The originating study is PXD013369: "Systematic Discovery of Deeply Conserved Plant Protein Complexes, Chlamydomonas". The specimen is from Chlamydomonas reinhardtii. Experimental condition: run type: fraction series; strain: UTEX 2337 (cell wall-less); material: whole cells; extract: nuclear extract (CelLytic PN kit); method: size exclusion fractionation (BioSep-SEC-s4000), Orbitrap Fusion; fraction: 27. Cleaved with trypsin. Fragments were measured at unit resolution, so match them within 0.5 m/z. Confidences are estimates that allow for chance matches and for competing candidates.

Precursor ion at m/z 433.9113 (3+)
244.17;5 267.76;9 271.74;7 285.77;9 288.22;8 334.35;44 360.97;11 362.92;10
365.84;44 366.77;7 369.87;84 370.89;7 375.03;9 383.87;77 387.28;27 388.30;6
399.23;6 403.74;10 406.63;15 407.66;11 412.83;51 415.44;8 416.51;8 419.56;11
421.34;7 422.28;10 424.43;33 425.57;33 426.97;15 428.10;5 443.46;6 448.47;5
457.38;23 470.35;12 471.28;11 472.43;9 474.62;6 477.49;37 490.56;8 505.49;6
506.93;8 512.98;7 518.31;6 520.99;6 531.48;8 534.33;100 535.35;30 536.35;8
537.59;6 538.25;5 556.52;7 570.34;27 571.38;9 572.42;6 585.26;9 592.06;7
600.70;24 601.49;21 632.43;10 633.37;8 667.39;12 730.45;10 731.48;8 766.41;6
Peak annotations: 288.22 [y2+ +LR] | 387.28 [y3+ +V] | 534.33 [y4+ +M(ox)] | 267.76 [y4++] | 730.45 [y6+ +PV] | 365.84 [y6++] | 570.34 [b5+] | 285.77 [b5++] | 667.39 [b6+ +P] | 334.35 [b6++] | 766.41 [b7+ +V] | 383.87 [b7++] | 457.38 [b8++ +M(ox)] | 506.93 [b9++ +V] | 388.30 [y3+ iso1] | 535.35 [y4+ iso1] | 571.38 [b5+ iso1]
Best match: VGRQEPVM(ox)VLR 99%
Molecular formula: C55H98N18O16S
Precursor mass error: -0.6 ppm
Intensity explained: 42%
Bonds covered: 5 of 10
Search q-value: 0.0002
Protein: S1 motif domain-containing protein (CHLRE_12g490000v5, A0A2K3D261)
Protein's organism: Chlamydomonas reinhardtii